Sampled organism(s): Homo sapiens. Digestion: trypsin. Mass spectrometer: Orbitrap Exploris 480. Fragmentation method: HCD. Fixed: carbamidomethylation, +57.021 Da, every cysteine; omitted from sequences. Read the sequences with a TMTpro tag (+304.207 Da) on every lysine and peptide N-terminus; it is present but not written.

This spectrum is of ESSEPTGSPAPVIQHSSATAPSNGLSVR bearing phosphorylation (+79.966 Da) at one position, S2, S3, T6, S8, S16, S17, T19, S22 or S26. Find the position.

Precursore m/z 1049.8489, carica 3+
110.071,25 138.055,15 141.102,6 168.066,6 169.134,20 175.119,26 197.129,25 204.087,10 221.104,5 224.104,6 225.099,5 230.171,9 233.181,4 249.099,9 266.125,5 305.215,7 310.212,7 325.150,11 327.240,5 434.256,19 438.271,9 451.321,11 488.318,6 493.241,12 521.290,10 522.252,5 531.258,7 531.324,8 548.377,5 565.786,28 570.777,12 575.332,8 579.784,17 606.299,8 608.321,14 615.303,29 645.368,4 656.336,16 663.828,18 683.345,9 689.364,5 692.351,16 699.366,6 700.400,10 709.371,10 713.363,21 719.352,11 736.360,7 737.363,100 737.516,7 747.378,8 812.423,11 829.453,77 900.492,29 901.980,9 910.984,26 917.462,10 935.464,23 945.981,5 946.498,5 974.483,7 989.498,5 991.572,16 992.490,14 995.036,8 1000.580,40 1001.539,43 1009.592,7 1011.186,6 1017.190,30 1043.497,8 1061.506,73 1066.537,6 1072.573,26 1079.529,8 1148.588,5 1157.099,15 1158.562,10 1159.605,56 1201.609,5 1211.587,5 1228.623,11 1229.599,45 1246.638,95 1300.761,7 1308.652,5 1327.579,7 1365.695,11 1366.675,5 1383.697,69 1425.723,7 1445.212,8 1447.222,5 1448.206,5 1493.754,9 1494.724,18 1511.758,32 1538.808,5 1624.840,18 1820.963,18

The site is S8, and the peptide is written ESSEPTGS(ph)PAPVIQHSSATAPSNGLSVR. The observation of b6 at 935.464 and b7 at 992.490 is consistent with S8 and inconsistent with T6. Modification at S8 explains b4 at 737.363, b6 at 935.464 and b7 at 992.490; modification at S3 does not. On the basis of b4 at 737.363, b6 at 935.464 and b7 at 992.490, the site that fits is S8, not S2.

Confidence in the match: near certain, 99%
Peaks accounted for: y1 175.119 | y5 531.324 | y6 645.368 | y8 829.453 | y9 900.492 | y10 1001.539 | y11 1072.573 | y12 1159.605 | y13 1246.638 | y14 1383.697 | y14++ 692.351 | y15 1511.758 | y16 1624.840 | y18 1820.963 | y18++ 910.984 | y19++ 946.498 | y20++ 995.036 | b1 434.256 | b2 521.290 | b3 608.321 | b4 737.363 | b6 935.464 | b7 992.490 | b10 1327.579 | y8-NH3 812.423 | y13-H2O 1228.623 | y14-H2O 1365.695 | y14-NH3 1366.675 | y14-H2O++ 683.345 | y15-H2O 1493.754 | y15-NH3 1494.724 | y15-H2O++ 747.378 | y18-H2O++ 901.980 | y24-H3PO4++ 1157.099 | y27-H3PO4++ 1308.652 | b4-H2O 719.352 | b6-H2O 917.462 | b7-H2O 974.483 | b8-H3PO4 1061.506 | b9-H3PO4 1158.562 | b10-H3PO4 1229.599 | b12-H3PO4 1425.723 | b13-H3PO4 1538.808 | b16-H3PO4++ 945.981 | b17-H3PO4++ 989.498 | a4 709.371 | p-H3PO4+++ 1017.190 | int(PV-CO) 169.134 | int(PV) 197.129 | int(HS) 225.099 | int(QH) 266.125 | int(PVI) 310.212 | int(PVIQ) 438.271 | int(PVIQH) 575.332 | H immonium 110.071 | intact tag 305.215